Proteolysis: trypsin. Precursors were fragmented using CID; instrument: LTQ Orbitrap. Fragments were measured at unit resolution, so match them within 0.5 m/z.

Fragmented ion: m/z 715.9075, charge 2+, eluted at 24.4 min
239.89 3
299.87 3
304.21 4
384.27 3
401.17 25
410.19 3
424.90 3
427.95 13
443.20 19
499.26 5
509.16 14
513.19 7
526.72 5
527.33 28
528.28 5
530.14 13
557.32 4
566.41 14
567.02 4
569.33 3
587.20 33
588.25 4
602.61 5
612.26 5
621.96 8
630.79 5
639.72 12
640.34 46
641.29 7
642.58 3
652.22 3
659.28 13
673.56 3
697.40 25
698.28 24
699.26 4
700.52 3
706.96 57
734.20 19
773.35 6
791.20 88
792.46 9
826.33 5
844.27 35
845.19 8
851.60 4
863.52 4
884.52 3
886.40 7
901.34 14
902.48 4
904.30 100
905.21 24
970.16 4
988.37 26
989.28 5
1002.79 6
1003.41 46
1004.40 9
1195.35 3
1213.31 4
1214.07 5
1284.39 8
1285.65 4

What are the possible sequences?
1. LGEKVIGFGSPQAK: very strong

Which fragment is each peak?
443.20 y4
530.14 y5 +S
587.20 y6 +G
734.20 y7 +F
791.20 y8 +G
904.30 y9 +I
1003.41 y10 +V
566.41 y11(2+) +K
630.79 y12(2+) +E
659.28 y13(2+) +G
299.87 b3 +LGE
427.95 b4 +K
527.33 b5 +V
640.34 b6 +I
697.40 b7 +G
844.27 b8 +F
901.34 b9 +G
988.37 b10 +S
513.19 y5-NH3
773.35 y8-H2O
886.40 y9-H2O
410.19 b4-H2O
509.16 b5-H2O
826.33 b8-H2O
499.26 a5
612.26 a6
706.96 precursor-H2O(2+)
528.28 b5 iso1
588.25 y6 iso1
641.29 b6 iso1
845.19 b8 iso1
902.48 b9 iso1
905.21 y9 iso1
989.28 b10 iso1
1004.40 y10 iso1

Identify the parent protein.
ATP-dependent Clp protease ATP-binding subunit ClpX (clpX, A0A2T5ILN0), residues 261 to 274.